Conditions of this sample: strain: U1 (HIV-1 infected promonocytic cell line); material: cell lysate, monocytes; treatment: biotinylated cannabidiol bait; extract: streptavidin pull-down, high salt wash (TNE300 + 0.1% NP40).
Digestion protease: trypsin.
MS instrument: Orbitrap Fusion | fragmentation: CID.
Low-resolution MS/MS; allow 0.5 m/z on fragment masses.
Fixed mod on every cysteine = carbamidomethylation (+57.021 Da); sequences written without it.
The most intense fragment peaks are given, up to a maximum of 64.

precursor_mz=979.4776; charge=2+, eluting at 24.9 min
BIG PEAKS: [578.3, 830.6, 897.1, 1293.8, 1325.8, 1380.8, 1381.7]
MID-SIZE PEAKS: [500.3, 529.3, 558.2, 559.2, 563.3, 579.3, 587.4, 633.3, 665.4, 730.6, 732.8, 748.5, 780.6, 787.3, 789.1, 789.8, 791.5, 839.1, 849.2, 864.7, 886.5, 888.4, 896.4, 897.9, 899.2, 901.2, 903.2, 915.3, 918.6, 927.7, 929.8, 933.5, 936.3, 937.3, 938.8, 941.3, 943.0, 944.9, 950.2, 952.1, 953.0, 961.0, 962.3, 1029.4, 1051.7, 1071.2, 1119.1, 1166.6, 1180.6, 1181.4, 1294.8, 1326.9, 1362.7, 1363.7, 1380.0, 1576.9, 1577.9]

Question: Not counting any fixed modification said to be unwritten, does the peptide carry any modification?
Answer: No.

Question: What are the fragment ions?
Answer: 578.3 is y5, 665.4 is y6 +S, 1325.8 is y12, 886.5 is y16^2+, 633.3 is b5, 1051.7 is b9, 1180.6 is b10 +E, 1293.8 is b11 +L, 1380.8 is b12 +S, 1576.9 is b14 +PV, 897.1 is b16^2+ +TD, 1362.7 is b12-H2O, 1363.7 is b12-NH3, 579.3 is y5 M+1, 1294.8 is b11 M+1, 1326.9 is y12 M+1, 1381.7 is b12 M+1, 1577.9 is b14 M+1

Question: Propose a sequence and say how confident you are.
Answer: WFNGQPIHAELSPVTDF, probability 0.99

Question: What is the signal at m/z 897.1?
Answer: The peak at m/z 897.1 belongs to b16^2+, i.e. the first 16 residues (WFNGQPIHAELSPVTD), charge 2+.

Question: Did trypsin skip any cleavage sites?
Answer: No missed sites.

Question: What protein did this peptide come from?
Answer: Splicing factor U2AF 35 kDa subunit (U2AF1, Q01081), residues 134 to 150.

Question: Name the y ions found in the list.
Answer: y5, y6, y12 and y16.